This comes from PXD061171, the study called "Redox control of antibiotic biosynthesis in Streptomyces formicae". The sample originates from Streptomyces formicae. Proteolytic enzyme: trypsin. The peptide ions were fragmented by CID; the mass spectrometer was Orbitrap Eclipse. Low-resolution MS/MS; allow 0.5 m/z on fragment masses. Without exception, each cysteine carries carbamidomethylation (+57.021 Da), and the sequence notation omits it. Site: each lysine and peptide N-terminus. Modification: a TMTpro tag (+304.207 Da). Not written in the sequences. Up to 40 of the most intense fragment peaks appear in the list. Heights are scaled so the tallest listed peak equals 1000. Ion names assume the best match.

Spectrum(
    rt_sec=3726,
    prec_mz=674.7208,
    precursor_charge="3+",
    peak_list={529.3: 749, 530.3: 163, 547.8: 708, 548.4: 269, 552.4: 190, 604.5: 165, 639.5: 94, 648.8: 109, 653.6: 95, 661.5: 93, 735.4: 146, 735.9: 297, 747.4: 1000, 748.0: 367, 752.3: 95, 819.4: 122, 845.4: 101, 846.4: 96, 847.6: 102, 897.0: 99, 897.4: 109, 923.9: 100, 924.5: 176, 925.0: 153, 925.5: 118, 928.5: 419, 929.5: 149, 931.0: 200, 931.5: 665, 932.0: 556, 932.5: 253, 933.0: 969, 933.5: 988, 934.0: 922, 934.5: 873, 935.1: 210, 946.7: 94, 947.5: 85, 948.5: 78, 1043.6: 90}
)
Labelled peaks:
ion	m/z
y5	529.3
y9	928.5
y10 +D	1043.6
b4(2+)	547.8
b5(2+) +I	604.5
b6(2+) +N	661.5
b8(2+) +GD	747.4
b10(2+) +GS	819.4
b12(2+) +PL	924.5
y5 M+1	530.3
y9 M+1	929.5
Candidate: EKIDINGDGSPLR
ID confidence: near certain, 99%
Formula: C75[13C]14H150N20[15N]4O28; Calculated monoisotopic mass: 2021.1402 Da; Mass error: +0.2 ppm; Explained intensity: 31%; Bonds covered: 7 of 12; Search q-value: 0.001; Precursor neutral mass: 2021.141 Da; Cleavage: one end was not made by the enzyme